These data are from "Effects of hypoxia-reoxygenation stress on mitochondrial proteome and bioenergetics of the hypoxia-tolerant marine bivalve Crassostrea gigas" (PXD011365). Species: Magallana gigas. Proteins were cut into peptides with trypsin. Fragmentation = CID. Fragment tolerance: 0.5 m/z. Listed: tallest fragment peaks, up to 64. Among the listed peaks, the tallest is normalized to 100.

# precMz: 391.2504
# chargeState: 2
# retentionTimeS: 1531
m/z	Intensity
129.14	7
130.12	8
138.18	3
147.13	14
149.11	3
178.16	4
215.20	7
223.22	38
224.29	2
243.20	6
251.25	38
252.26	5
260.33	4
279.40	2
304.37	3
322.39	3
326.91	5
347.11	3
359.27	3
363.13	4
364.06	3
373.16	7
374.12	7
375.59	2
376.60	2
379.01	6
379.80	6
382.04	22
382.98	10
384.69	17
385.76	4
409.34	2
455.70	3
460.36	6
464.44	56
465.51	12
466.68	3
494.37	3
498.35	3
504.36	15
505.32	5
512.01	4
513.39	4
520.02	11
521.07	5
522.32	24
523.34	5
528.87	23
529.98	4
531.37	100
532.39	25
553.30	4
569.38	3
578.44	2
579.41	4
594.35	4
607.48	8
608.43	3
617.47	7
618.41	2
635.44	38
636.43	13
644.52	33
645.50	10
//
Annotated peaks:
mz,ion
147.13,y1
260.33,y2
460.36,y4
531.37,y5
644.52,y6
251.25,b2
522.32,b5
635.44,b6
129.14,y1-H2O
130.12,y1-NH3
243.20,y2-NH3
513.39,y5-H2O
504.36,b5-H2O
617.47,b6-H2O
223.22,a2
505.32,b5-H2O 13C
523.34,b5 13C
532.39,y5 13C
618.41,b6-H2O 13C
636.43,b6 13C
645.50,y6 13C
ID: HIASLIK
Chance of being right: 99%
Elemental formula: C36H64N10O9
Error: +0.6 ppm
Share of listed intensity explained: 58%
Cleavages seen: 5 of 6
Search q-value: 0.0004